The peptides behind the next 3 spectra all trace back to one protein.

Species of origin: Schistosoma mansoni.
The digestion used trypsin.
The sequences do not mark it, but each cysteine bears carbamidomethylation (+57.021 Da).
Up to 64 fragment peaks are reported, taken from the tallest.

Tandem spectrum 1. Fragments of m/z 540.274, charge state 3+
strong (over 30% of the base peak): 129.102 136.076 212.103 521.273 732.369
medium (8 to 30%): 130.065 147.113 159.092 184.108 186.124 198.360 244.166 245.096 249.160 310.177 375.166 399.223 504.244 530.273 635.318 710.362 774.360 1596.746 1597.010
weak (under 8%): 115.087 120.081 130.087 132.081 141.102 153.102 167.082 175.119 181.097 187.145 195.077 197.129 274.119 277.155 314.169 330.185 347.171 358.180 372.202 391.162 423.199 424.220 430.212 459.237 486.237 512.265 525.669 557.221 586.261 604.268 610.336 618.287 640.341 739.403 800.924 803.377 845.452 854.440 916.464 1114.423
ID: GKWSAPM[Oxidation]IPNPNYK - firm
Fragment assignments:
mz,ion
521.273,y4
732.369,y6
129.102,y1-H2O
136.076,immonium Y
212.103,int(PN)
774.360,b7
530.273,b5
245.096,int(PM[Oxidation])
635.318,y5
504.244,y4-NH3
159.092,immonium W
710.362,b7-CH4SO
310.177,y2
147.113,y1
186.124,b2
375.166,int(PNY)
184.108,int(PN-CO)
845.452,y7
423.199,int(PNPN)
130.087,y1-NH3
618.287,y5-NH3
512.265,b5-H2O
586.261,int(PNPNY)
459.237,b4
424.220,y3
372.202,b3
274.119,int(WS)
314.169,b6++
358.180,int(PM[Oxidation]I)

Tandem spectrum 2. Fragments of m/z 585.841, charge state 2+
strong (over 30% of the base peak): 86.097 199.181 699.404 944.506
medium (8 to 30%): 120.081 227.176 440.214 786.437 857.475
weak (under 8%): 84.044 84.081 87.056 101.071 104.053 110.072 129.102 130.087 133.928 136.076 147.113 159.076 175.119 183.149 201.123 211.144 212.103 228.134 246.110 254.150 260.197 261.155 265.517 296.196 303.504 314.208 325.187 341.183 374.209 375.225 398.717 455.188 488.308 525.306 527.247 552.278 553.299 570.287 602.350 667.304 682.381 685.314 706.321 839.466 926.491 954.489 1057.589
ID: LLSASPNLDLK - firm
Fragment assignments:
mz,ion
86.097,immonium L/I
944.506,y9
199.181,a2
699.404,y6
786.437,y7
440.214,int(PNLD)
227.176,b2
857.475,y8
260.197,y2
129.102,y1-H2O
147.113,y1
84.081,immonium K-NH3
212.103,int(PN)
375.225,y3
325.187,int(PNL)
296.196,b3-H2O
201.123,int(LS)
553.299,int(PNLDL)
488.308,y4
159.076,int(SA)
926.491,y9-H2O
87.056,immonium N
130.087,y1-NH3
602.350,y5
839.466,y8-H2O
314.208,b3
682.381,y6-NH3
1057.589,y10
246.110,int(SAS)
228.134,int(NL)

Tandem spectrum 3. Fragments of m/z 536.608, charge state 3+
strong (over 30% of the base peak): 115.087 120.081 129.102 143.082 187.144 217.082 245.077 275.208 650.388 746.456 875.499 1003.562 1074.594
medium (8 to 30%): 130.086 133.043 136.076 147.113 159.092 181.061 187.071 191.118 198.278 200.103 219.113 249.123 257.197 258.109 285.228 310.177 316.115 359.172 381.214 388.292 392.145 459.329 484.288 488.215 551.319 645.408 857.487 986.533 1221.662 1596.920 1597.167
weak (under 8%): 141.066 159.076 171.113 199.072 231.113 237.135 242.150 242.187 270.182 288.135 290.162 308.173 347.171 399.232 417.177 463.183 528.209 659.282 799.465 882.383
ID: AADEFAQETWAIKK - firm
Fragment assignments:
mz,ion
115.087,a2
120.081,immonium F
129.102,y1-H2O
245.077,int(DE)
875.499,y7
1074.594,y9
143.082,b2
1003.562,y8
746.456,y6
217.082,int(DE-CO)
275.208,y2
147.113,y1
986.533,y8-NH3
645.408,y5
392.145,int(DEF)
459.329,y4
258.109,b3
130.086,y1-NH3
159.092,immonium W
316.115,int(ADE)
187.071,int(AD)
359.172,int(TWA)
1221.662,y10
200.103,int(AQ)
388.292,y3
191.118,int(FA-CO)
857.487,y7-H2O
257.197,y2-H2O
219.113,int(FA)
488.215,int(ETWA)
463.183,int(ADEF)
347.171,int(FAQ)
242.187,int(IK)
417.177,int(ETW)
159.076,int(AD-CO)
288.135,int(TW)

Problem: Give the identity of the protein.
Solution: SmIrV1 protein (Q04702).

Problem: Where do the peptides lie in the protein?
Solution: LLSASPNLDLK (145-155), GKWSAPMIPNPNYK (359-372), AADEFAQETWAIKK (425-438).

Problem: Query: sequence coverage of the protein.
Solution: They account for 39 of the protein's 582 residues (7%).